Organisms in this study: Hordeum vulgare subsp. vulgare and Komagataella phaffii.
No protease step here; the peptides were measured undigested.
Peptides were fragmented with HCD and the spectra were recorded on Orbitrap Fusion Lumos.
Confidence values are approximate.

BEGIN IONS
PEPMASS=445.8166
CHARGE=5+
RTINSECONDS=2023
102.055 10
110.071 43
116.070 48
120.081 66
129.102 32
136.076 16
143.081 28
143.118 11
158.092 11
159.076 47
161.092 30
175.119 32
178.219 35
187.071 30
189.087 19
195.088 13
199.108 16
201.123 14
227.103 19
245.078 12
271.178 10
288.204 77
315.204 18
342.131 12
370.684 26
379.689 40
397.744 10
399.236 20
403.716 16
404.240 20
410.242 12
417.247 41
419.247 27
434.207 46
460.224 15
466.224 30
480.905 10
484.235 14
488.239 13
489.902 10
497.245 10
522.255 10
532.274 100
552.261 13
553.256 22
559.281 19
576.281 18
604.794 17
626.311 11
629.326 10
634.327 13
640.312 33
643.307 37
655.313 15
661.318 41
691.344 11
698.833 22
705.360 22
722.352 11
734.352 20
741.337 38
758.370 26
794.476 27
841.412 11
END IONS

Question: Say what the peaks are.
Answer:
175.119: y1
288.204: y2
417.247: y3
532.274: y4
661.318: y5
758.370: y6
379.689: y6²⁺
189.087: b2
741.337: b7
552.261: b11²⁺
698.833: b14²⁺
466.224: b14³⁺
734.352: b15²⁺
489.902: b15³⁺
522.255: b16³⁺
158.092: y1-NH3
271.178: y2-NH3
399.236: y3-H2O
643.307: y5-H2O
370.684: y6-H2O²⁺
161.092: a2
159.076: int(TG)
195.088: int(GH)
199.108: int(PE-CO)
227.103: int(PE)
245.078: int(ED)
342.131: int(PED)
102.055: imm(E)
110.071: imm(H)
120.081: imm(F)

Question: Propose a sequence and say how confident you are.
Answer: STGPHFNPAGHVHGAPEDEIR (very high, 99%)

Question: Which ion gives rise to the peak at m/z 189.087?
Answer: The peak at m/z 189.087 is the ion b2, which here means the first 2 residues (ST), charge 1+.

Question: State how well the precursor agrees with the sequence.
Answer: Referenced to the computed m/z of 445.8155, the error is +2.5 ppm.

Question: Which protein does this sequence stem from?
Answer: Superoxide dismutase [Cu-Zn] (LOC123424819, F2DHH7, Hordeum vulgare), residues 58 to 78; number of other genes with the same peptide: 1.

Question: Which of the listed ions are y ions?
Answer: y1, y2, y3, y4, y5 and y6.